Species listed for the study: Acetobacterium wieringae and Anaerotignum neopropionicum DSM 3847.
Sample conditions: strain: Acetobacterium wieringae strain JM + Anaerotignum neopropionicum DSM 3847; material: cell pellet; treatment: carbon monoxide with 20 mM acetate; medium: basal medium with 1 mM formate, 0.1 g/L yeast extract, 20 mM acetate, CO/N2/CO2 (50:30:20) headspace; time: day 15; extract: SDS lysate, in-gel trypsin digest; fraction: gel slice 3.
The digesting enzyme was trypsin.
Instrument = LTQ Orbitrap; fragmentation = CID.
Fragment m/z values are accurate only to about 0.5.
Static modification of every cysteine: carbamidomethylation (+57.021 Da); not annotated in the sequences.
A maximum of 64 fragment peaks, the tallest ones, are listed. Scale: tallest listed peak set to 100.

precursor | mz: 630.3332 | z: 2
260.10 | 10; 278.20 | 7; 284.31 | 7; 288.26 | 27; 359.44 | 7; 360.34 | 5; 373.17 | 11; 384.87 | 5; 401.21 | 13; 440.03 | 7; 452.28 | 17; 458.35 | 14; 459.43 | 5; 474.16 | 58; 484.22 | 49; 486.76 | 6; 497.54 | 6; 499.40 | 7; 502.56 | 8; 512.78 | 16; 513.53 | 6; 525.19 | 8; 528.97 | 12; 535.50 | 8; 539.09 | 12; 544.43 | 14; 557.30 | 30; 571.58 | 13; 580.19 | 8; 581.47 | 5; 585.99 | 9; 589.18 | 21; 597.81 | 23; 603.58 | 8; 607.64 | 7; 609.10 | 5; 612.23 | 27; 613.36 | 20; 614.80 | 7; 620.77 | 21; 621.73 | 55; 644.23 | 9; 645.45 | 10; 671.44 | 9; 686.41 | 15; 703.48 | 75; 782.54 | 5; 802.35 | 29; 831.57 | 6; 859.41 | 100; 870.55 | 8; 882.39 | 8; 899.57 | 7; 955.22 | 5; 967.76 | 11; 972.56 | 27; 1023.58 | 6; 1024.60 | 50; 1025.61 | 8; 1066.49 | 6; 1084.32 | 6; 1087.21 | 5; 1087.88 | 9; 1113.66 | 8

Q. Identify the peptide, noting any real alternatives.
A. TADLGVNSNQLK (99%)

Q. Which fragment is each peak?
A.
a3 or y2	260.10
b3	288.26
a4	373.17
b4	401.21
b5	458.35
b5 isotope	459.43
y4-H2O	484.22
y9++	486.76
y10-H2O++	535.50
y10++	544.43
b6	557.30
y5	589.18
precursor-H2O++	621.73
b7	671.44
y6-NH3	686.41
y6	703.48
y7	802.35
y8	859.41
y9	972.56
b11	1113.66

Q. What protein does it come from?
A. adenosylhomocysteine nucleosidase (FXB42_12430, A0A5D0WLG1, Acetobacterium wieringae), residues 147 to 158; it is shared, with other genes numbering 2.

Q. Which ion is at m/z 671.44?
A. m/z 671.44 is b7: the first 7 residues (TADLGVN), charge 1+.

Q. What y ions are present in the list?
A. y5, y6, y7, y8, y9 and y10.